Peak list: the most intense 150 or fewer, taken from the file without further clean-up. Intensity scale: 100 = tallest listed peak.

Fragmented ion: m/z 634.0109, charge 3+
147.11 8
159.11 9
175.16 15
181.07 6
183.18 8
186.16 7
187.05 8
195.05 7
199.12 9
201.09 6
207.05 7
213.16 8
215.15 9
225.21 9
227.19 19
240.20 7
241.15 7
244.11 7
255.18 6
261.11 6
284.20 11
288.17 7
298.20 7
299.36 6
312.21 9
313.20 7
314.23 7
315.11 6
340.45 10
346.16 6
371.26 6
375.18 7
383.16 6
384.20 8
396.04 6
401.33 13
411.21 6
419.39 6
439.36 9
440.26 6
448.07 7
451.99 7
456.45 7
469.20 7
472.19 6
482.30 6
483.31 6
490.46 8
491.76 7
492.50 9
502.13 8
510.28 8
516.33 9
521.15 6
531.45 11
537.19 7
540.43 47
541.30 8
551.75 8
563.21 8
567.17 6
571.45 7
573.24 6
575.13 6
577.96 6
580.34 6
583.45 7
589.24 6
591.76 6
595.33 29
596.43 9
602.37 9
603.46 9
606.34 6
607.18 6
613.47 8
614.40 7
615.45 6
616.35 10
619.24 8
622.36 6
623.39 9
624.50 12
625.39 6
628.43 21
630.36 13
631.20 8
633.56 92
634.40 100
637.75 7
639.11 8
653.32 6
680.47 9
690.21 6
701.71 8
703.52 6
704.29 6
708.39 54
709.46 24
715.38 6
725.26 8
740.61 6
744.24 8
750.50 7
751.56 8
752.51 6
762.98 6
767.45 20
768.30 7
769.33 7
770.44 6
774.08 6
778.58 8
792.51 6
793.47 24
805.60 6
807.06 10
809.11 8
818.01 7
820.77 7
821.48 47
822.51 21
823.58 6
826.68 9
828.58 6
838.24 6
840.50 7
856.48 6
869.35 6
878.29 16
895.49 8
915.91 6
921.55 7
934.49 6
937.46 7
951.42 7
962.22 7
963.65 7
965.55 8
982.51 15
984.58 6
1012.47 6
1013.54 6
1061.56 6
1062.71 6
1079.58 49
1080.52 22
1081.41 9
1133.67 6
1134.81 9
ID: [Delta:H(2)C(2)]-REPWLLPSQHNDIIR
P(correct): 0.85
Close rivals: anything else (prob. 0.15)
Modifications: an acetaldehyde adduct on the N-terminus; Calculated monoisotopic mass: 1899.0115 Da; Error: -0.3 ppm; Backbone bonds with an ion: 13 of 14; Precursor neutral mass: 1899.011 Da
Fragment annotation: 159.11 is W immonium; 175.16 is y1; 183.18 is b1; 284.20 is a2; 288.17 is y2; 312.21 is b2; 384.20 is y6^2 or y3-NH3; 401.33 is y3; 491.76 is y8^2; 516.33 is y4; 540.43 is y9^2; 595.33 is b4; 596.43 is b4 13C; 630.36 is y5; 708.39 is b5; 709.46 is b5 13C; 767.45 is y6; 768.30 is y6 13C; 793.47 is a6; 807.06 is b13^2; 821.48 is b6; 822.51 is b6 13C; 895.49 is y7; 982.51 is y8; 1079.58 is y9; 1080.52 is y9 13C; 1133.67 is b9

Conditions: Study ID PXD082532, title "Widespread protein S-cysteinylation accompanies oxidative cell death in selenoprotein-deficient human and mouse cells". Species in the dataset: Homo sapiens and Mus musculus. Conditions of this sample: extract: in-gel tryptic digest. Enzyme: trypsin. The measurements used Orbitrap Fusion Lumos as the mass spectrometer and HCD for fragmentation. MS2 resolution: low (0.5 m/z tolerance).